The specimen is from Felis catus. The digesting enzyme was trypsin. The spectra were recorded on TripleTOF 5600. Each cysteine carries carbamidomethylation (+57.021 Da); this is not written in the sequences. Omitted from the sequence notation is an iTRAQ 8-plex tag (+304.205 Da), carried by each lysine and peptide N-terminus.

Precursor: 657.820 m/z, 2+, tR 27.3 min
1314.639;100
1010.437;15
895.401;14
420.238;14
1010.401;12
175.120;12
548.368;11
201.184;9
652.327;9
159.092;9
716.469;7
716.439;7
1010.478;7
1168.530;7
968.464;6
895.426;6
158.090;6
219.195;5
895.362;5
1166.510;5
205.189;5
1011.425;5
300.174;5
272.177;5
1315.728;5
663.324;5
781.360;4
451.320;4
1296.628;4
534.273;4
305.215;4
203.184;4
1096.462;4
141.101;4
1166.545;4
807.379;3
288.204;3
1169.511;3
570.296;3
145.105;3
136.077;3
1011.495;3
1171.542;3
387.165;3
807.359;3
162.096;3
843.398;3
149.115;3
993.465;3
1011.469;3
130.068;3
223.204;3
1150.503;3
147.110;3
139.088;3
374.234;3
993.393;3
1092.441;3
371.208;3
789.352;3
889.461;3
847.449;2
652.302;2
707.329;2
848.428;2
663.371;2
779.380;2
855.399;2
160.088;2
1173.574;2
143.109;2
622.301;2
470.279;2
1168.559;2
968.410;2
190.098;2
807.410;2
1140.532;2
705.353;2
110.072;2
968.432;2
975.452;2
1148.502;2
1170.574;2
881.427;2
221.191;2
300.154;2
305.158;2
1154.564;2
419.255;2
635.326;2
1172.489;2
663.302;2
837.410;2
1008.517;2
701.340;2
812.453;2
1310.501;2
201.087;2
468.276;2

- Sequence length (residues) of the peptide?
  Length: 8 residues.

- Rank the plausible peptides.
  DNEGSWFR
Assignment confidence: very high, 99%

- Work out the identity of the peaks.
  y1-NH3 (158.09); imm W (159.09); y1 (175.12); y2-NH3 (305.16); cleaved tag (305.22); b1 (420.24); b2 (534.27); a3 (635.33); y5 (652.33); b3 (663.32); a5 (779.38); y6 (781.36); b5 (807.38); y7 (895.40); b6-H2O (975.45); b6 (993.47); b7 (1140.53); precursor (1314.64)

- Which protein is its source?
  NIPSNAP domain-containing protein (NIPSNAP1, A0ABI7ZCK1), residues 84 to 91.

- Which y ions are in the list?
  y1, y5, y6 and y7.

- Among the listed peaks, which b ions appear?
  b1, b2, b3, b5, b6 and b7.

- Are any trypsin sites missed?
  None were missed.